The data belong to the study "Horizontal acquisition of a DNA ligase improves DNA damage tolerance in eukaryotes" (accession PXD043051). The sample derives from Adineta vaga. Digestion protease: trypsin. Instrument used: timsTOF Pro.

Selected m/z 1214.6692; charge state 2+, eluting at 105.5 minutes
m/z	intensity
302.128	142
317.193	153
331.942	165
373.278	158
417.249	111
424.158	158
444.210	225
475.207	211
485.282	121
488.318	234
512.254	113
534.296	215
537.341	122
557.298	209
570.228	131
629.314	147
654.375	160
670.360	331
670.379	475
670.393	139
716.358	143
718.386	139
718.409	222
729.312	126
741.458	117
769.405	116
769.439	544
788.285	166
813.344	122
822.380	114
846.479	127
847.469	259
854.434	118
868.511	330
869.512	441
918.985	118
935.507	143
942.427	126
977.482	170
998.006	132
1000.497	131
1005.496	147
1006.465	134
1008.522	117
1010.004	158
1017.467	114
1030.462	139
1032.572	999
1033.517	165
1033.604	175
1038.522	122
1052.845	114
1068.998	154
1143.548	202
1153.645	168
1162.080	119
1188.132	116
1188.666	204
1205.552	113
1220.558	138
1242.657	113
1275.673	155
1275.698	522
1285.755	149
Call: VTDGALLVVDAVSGVSVQTETVLR (90%)
Modifications: none
Precursor mass error: +0.7 ppm
Intensity explained: 35%
Cleavages seen: 11 of 23
Peak assignments: b(5) = 444.210 | y(4) = 488.318 | b(6) = 557.298 | b(7) = 670.379 | y(6) = 718.409 | b(8) = 769.439 | y(7) = 846.479 | b(9) = 868.511 | y(9) = 1032.572 | b(12) = 1153.645 | y(11) = 1188.666 | y(12) = 1275.698